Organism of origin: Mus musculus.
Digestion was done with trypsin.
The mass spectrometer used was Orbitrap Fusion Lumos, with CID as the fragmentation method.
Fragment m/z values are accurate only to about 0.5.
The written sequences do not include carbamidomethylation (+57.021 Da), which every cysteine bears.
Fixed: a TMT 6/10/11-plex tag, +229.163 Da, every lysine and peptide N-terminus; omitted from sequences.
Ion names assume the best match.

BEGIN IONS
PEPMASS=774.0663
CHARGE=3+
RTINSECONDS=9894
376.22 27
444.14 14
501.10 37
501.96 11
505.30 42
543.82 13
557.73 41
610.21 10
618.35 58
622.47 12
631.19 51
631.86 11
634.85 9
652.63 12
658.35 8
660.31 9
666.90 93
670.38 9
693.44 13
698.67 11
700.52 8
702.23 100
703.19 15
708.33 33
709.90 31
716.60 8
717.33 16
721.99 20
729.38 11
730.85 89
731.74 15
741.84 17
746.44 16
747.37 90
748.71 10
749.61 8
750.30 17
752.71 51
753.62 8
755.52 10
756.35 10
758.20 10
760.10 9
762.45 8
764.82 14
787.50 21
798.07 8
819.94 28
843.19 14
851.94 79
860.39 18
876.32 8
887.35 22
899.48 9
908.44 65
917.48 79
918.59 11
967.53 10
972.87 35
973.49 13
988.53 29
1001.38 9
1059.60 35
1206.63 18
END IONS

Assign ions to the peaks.
702.23 is b10(2+) | 666.90 is b9(2+) | 747.37 is y4 | 730.85 is b11(2+) | 917.48 is y6 | 851.94 is b13(2+) | 908.44 is b14(2+) | 618.35 is y3 | 631.19 is b8(2+) | 505.30 is y2 | 557.73 is b7(2+) | 501.10 is b6(2+) | 1059.60 is y8 | 972.87 is b15(2+) | 988.53 is y7 | 376.22 is y1 | 887.35 is b5 | 787.50 is b12(2+) | 721.99 is b11-18(2+) | 860.39 is y5 | 1206.63 is y9 | 750.30 is b4 | 717.33 is y11(2+) | 444.14 is b5(2+) | 693.44 is b10-18(2+) | 622.47 is b8-18(2+) | 918.59 is y6 13C | 729.38 is y4-18 | 660.31 is y10(2+) | 899.48 is y6-18 or b14-18(2+) | 1001.38 is b6

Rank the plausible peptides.
DEFEHNLM[Oxidation]AAGLELEK [almost certain, 99%]

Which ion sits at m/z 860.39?
At m/z 860.39 the ion is y5, which denotes the last 5 residues (LELEK), charge 1+.